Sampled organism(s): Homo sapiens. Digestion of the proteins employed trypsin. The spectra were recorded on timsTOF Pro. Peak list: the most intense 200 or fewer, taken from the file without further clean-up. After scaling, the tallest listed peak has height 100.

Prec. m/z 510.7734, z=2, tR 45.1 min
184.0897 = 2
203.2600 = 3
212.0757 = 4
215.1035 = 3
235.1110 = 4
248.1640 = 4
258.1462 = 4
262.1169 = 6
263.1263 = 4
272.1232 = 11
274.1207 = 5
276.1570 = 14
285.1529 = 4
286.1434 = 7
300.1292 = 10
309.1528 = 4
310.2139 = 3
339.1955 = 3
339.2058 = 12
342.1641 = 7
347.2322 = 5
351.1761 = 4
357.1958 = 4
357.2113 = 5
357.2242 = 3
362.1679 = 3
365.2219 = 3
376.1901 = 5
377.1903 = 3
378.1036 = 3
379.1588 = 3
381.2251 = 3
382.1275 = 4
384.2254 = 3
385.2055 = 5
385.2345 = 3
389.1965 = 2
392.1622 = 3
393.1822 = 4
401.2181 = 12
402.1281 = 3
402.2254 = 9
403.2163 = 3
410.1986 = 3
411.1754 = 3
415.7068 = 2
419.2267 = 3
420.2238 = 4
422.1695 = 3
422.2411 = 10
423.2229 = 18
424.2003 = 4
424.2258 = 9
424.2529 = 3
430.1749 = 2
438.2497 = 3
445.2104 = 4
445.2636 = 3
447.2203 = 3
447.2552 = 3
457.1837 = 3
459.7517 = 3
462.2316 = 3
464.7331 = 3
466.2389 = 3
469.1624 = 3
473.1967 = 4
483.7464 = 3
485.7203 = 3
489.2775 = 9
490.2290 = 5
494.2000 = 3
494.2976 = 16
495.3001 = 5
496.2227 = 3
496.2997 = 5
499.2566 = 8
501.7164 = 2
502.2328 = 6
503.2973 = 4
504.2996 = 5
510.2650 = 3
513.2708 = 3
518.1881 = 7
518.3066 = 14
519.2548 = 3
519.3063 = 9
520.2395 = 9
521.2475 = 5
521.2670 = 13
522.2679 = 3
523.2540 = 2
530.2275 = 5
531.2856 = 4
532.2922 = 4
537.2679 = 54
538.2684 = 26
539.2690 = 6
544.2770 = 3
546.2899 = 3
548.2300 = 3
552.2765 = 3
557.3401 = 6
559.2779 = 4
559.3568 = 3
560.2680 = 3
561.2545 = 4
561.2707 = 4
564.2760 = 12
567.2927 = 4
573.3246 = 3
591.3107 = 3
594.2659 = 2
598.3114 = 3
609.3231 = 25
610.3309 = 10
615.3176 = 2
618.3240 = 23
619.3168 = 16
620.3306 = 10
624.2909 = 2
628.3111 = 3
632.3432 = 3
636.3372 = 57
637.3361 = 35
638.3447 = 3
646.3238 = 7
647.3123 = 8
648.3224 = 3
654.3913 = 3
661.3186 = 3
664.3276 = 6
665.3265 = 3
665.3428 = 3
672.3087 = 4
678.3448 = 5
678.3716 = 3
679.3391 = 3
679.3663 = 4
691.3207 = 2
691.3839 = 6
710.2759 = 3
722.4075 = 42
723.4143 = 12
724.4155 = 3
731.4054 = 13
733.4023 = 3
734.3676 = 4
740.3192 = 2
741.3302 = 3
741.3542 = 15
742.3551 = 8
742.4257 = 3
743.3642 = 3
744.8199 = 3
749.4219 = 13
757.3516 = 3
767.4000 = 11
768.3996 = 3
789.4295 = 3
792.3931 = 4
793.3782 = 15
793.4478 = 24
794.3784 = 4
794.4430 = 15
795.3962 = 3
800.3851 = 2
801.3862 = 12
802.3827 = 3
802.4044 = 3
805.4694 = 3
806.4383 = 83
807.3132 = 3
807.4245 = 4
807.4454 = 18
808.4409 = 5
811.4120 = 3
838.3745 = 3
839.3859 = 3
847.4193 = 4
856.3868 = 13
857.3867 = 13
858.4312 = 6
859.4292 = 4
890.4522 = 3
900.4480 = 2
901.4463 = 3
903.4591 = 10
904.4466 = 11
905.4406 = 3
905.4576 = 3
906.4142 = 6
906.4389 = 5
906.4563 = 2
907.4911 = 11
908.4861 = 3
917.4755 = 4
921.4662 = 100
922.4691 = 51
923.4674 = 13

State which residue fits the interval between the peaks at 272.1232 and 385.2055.
A gap of 113.0823 fits leucine or isoleucine (L/I), residue mass 113.0841.

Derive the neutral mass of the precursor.
Evaluating 2 × (m/z − 1.00728) gives 1019.532 Da.

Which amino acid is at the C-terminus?
Lysine (K)

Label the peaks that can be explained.
215.1035 -> b_2+, 258.1462 -> y_2-H2O+, 262.1169 -> internal-NF, 272.1232 -> b_3+, 276.1570 -> y_2+, 357.2113 -> a_4+, 384.2254 -> internal-GLVN, 385.2055 -> b_4+, 423.2229 -> y_3+, 424.2258 -> y_3+ M+1, 490.2290 -> internal-VNFE, 519.2548 -> y_4-H2O+, 520.2395 -> y_4-NH3+, 521.2475 -> y_4-NH3+ M+1, 537.2679 -> y_4+, 538.2684 -> y_4+ M+1, 539.2690 -> y_4+ M+2, 598.3114 -> b_6+, 618.3240 -> y_5-H2O+, 619.3168 -> y_5-NH3+, 636.3372 -> y_5+, 637.3361 -> y_5+ M+1, 638.3447 -> y_5+ M+2, 731.4054 -> y_6-H2O+, 749.4219 -> y_6+, 789.4295 -> y_7-NH3+, 806.4383 -> y_7+, 807.4454 -> y_7+ M+1, 903.4591 -> y_8-H2O+, 904.4466 -> y_8-NH3+, 905.4576 -> y_8-NH3+ M+1, 906.4563 -> y_8-NH3+ M+2, 921.4662 -> y_8+, 922.4691 -> y_8+ M+1, 923.4674 -> y_8+ M+2

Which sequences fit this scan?
VDGLVNFEK
Confidence in the match: firm
Other candidates: none